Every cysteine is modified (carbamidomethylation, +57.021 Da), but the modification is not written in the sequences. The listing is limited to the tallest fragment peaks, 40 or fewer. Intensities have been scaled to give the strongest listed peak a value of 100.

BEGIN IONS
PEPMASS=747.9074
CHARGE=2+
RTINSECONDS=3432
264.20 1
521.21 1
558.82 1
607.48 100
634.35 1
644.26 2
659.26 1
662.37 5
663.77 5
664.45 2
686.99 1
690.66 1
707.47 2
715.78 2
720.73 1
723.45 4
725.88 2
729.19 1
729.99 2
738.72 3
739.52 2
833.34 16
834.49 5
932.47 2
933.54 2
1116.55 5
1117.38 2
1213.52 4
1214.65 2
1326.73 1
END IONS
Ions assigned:
* 607.48 = y11(2+)
* 833.34 = y7
* 1116.55 = y10
* 662.37 = b7
* 834.49 = y7 isotope
* 663.77 = y12(2+)
* 1213.52 = y11
* 738.72 = prec-H2O(2+)
* 1214.65 = y11 isotope
* 1117.38 = y10 isotope
* 521.21 = y4
Peptide: APLPPSVPSQFQAR [0.90]
Mods: none; Formula: C68H107N19O19; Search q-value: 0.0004; From protein: Neurosecretory protein VGF (Vgf, P20156); Residues: 224-237; Organism: Rattus norvegicus

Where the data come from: Species in the dataset: Mus musculus and Rattus norvegicus. Experimental condition: material: brain plasma membrane-enriched fraction; extract: solubilised in ComplexioLyte CL-91. Protease used: trypsin. Fragment masses are of low resolution, good to about 0.5 m/z.